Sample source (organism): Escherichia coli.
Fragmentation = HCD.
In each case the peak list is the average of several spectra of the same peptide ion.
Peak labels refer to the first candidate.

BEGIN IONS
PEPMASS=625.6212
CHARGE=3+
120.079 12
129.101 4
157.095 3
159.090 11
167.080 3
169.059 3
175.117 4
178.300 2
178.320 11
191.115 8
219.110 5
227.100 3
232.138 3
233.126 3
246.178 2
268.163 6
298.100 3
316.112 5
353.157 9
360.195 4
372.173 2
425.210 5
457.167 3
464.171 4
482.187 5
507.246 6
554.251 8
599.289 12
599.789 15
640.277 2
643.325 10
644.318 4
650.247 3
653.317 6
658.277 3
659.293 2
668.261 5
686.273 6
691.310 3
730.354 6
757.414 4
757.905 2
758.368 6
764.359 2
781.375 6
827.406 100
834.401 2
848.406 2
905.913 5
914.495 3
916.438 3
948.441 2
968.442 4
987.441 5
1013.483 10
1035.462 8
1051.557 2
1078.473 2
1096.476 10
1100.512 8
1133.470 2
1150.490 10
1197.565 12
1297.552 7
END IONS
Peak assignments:
175.117 → y1 +R
232.138 → y2 +G
360.195 → y4 +GA
643.325 → y6 +PW
730.354 → y7 +S
827.406 → y8 +P
1013.483 → y9 +W
507.246 → y9^2
1100.512 → y10 +S
1197.565 → y11 +P
599.289 → y11^2
227.100 → internal EP
298.100 → internal EGE-18
316.112 → internal EGE
159.090 → imm. W
599.789 → y11^2 iso1
644.318 → y6 iso1
Possible identities:
#1 M(+15.99)SKEGEPSWPSPWGAGR (0.99)
Mods: oxidation on M1
Elemental formula: C82H119N23O26S
Monoisotopic mass: 1873.8417 Da
Protein: Cysteine--tRNA ligase (cysS, P21888)
Organism: Escherichia coli